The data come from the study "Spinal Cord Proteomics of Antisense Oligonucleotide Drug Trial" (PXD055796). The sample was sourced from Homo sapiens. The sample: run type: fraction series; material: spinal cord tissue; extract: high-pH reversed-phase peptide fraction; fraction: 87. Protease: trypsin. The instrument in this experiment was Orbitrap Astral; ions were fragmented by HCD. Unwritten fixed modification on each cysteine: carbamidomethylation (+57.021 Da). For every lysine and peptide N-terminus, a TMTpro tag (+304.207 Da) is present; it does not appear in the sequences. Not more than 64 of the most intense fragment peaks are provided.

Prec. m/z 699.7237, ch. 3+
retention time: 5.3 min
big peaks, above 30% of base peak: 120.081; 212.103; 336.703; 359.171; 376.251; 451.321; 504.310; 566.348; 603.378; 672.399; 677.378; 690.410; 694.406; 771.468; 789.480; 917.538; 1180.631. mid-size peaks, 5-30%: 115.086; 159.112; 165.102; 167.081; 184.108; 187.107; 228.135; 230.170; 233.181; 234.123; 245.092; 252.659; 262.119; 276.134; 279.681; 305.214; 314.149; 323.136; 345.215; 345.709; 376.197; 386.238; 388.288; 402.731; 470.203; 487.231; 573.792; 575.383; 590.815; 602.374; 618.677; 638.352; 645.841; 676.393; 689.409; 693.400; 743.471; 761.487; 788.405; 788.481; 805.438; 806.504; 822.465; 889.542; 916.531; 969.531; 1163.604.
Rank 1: AQVSVQPNFQQDK (very high)
Formula: C80[13C]14H151N21[15N]4O28
Calculated mass: 2096.1511 Da
Backbone bonds with an ion: 11 of 12
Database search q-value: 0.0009
Protein: Prostaglandin-H2 D-isomerase (PTGDS, P41222)
Position in protein: 26-38
Protein's organism: Homo sapiens
Specificity: one end was not made by the enzyme
Order not shown by the fragments: P7-N8
Fragment annotation: {"immonium F": 120.081, "int VS-CO": 159.112, "int PN-CO": 184.108, "int VS": 187.107, "int PN": 212.103, "int QV": 228.135, "int NF-CO": 234.123, "int NF": 262.119, "int FQ": 276.134, "tag ion": 305.214, "int PNF": 359.171, "b1": 376.251, "y4-H2O^2+": 402.731, "y1": 451.321, "int QPNF": 487.231, "b2": 504.310, "y2": 566.348, "a3": 575.383, "y7^2+": 590.815, "b3": 603.378, "y8-H2O^2+": 645.841, "b4-H2O": 672.399, "y3-H2O": 676.393, "y3-NH3": 677.378, "b4": 690.410, "y3": 694.406, "a5": 761.487, "b5-H2O": 771.468, "b5": 789.480, "y4-NH3": 805.438, "y4": 822.465, "a6": 889.542, "b6": 917.538, "y5": 969.531, "y7-NH3": 1163.604, "y7": 1180.631}